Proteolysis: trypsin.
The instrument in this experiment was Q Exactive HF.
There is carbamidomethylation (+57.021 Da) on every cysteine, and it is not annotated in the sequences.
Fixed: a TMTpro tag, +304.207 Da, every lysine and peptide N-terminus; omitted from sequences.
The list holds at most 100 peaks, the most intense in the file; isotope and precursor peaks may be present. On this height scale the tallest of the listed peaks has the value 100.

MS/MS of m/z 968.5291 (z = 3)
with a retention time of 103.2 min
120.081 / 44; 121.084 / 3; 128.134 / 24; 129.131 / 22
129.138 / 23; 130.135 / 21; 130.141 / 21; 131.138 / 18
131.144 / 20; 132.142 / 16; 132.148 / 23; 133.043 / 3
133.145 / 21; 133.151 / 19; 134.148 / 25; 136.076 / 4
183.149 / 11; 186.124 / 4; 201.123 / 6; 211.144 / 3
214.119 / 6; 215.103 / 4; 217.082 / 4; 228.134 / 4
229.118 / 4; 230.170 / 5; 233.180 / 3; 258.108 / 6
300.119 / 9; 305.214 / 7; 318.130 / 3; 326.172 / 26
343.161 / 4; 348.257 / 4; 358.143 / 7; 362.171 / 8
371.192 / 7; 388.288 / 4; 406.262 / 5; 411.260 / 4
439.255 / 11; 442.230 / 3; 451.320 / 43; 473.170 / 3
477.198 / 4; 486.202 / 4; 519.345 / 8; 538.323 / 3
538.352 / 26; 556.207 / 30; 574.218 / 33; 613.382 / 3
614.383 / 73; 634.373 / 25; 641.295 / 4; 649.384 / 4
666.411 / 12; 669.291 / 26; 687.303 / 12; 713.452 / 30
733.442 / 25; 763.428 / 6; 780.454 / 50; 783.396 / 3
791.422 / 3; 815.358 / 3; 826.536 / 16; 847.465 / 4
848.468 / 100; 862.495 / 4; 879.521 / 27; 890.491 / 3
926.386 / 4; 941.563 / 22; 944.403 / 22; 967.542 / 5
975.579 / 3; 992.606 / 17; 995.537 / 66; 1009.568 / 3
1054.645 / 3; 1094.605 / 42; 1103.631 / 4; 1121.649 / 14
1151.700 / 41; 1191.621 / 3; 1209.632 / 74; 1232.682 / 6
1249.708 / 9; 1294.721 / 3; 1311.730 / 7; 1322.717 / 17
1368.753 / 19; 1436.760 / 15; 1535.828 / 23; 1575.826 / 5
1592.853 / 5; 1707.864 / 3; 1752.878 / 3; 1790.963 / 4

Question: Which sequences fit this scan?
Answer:
1) TIDVDFVDINVGCPIDLVYK - 99%

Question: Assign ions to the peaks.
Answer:
- y1+, 451.320
- y2+, 614.383
- y3+, 713.452
- y4+, 826.536
- y5+, 941.563
- y6+, 1054.645
- y7+, 1151.700
- y8+, 1311.730
- y9+, 1368.753
- b1+, 406.262
- b2+, 519.345
- b3+, 634.373
- b4+, 733.442
- b5+, 848.468
- b6+, 995.537
- b7+, 1094.605
- b8+, 1209.632
- b9+, 1322.717
- b10+, 1436.760
- b11+, 1535.828
- b12+, 1592.853
- b13+, 1752.878
- b8-H2O+, 1191.621
- b12-NH3+, 1575.826
- a6+, 967.542
- a9+, 1294.721
- int(PI-CO), 183.149
- int(NV-CO), 186.124
- int(ID-CO), 201.123
- int(PI), 211.144
- int(NV), 214.119
- int(DV), 215.103
- int(IN), 228.134
- int(ID), 229.118
- int(PID), 326.172
- int(DIN), 343.161
- int(VDF), 362.171
- int(PIDL), 439.255
- int(VDIN), 442.230
- int(DVDF), 477.198
- int(CPID), 486.202
- int(PIDLV), 538.323
- imm(F), 120.081
- imm(C(cam)), 133.043
- imm(Y), 136.076
- tag ion, 305.214
- tag reporter, 128.134
- tag reporter, 129.131
- tag reporter, 129.138
- tag reporter, 130.135
- tag reporter, 130.141
- tag reporter, 131.138
- tag reporter, 131.144
- tag reporter, 132.142
- tag reporter, 132.148
- tag reporter, 133.145
- tag reporter, 133.151
- tag reporter, 134.148
- imm(F) 13C, 121.084

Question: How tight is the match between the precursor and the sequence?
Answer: Theory gives m/z 968.5289; the error is then +0.3 ppm.

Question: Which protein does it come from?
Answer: tRNA-dihydrouridine(47) synthase [NAD(P)(+)]-like (Dus3l, Q3KRC5), residues 374 to 393.

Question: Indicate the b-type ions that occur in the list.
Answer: b1, b2, b3, b4, b5, b6, b7, b8, b9, b10, b11, b12 and b13.